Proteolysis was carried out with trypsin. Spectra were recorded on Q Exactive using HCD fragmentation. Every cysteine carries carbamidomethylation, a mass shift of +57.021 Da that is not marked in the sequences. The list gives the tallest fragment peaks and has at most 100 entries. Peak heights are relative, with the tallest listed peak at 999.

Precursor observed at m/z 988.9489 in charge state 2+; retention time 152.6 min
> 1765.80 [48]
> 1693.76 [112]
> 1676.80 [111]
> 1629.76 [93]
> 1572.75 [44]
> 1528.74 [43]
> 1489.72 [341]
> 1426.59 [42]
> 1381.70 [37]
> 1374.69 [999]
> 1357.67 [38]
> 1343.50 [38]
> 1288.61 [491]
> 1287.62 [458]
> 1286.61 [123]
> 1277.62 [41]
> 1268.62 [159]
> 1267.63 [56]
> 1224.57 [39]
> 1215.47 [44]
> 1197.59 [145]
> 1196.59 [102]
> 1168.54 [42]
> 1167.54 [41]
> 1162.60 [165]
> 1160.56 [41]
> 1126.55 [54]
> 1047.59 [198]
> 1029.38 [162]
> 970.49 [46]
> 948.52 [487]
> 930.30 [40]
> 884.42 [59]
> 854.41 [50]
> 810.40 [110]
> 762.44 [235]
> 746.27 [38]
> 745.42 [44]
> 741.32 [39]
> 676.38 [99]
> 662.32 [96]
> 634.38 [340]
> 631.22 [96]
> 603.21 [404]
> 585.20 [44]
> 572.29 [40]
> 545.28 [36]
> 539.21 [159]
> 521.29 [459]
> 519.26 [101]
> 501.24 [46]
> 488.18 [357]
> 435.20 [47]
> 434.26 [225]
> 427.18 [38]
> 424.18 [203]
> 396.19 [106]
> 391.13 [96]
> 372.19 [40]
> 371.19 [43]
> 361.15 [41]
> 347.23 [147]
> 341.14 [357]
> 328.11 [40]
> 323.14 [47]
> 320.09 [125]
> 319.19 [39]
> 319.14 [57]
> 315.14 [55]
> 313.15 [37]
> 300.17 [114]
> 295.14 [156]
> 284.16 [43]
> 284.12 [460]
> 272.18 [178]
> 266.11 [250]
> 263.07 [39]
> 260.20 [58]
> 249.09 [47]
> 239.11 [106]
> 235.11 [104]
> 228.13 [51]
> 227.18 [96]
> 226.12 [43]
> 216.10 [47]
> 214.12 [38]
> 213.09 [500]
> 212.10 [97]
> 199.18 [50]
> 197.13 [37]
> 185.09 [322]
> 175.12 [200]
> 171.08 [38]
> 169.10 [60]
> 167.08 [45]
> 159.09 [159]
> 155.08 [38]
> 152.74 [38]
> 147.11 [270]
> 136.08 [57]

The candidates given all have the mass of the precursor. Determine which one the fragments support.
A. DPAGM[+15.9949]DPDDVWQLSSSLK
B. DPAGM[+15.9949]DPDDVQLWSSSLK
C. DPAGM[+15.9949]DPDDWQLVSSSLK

A.

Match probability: 0.99
What each peak is: y12 1374.69, b2 213.09, y8 948.52, b3 284.12, y5 521.29, b6 603.21, b4 341.14, b5 488.18, y13 1489.72, y6 634.38, a2 185.09, y1 147.11, b3-H2O 266.11, y7 762.44, y4 434.26, b5-CH4SO 424.18, y9 1047.59, y10 1162.60, b10 1029.38, b6-CH4SO 539.21, W immonium 159.09, y3 347.23, int(GM[+15.9949]D) 320.09, y15 1693.76, int(AGM[+15.9949]D) 391.13, y15-CH4SO 1629.76, int(PA) 169.10, y2 260.20, int(WQ) 315.14, b4-H2O 323.14, b6-H2O 585.20, y14-CH4SO 1572.75, b11 1215.47, y7-NH3 745.42, int(PAG) 226.12, y11 1277.62, int(DPD) 328.11, b9 930.30, int(M[+15.9949]D) 263.07, int(PDDVWQ) 741.32, y12-NH3 1357.67, int(PDDV) 427.18, b12 1343.50, a4 313.15